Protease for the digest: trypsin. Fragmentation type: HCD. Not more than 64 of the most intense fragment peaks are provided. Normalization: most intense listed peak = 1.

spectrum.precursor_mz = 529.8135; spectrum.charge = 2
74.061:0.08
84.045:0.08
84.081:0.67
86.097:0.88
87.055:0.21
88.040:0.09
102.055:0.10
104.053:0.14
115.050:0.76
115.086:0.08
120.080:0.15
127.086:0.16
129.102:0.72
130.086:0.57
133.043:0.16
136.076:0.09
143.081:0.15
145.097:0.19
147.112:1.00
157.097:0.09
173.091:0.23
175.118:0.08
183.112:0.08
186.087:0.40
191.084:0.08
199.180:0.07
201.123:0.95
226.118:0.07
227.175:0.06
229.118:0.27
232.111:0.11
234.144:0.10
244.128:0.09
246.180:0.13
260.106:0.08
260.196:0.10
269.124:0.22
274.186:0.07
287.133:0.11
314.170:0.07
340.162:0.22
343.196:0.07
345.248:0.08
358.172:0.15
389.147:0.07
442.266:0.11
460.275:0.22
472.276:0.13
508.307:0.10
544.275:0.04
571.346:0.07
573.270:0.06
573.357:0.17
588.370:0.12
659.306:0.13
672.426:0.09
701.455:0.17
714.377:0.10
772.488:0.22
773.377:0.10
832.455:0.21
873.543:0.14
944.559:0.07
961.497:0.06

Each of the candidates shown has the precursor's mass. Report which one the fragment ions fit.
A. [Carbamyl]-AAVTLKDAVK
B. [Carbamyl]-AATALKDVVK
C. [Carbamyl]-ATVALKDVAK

B

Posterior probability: 99%
Peak assignments:
74.061,T immonium
84.081,K-NH3 immonium
86.097,L/I immonium
87.055,a1
88.040,D immonium
115.050,b1
129.102,y1-H2O
130.086,y1-NH3
145.097,internal AT-CO
147.112,y1
173.091,internal AT
186.087,b2
244.128,internal KD
246.180,y2
269.124,b3-H2O
287.133,b3
314.170,internal DVV
340.162,b4-H2O
343.196,internal KDV
345.248,y3
358.172,b4
442.266,y4-H2O
460.275,y4
571.346,y5-NH3
588.370,y5
701.455,y6
714.377,b7
772.488,y7
873.543,y8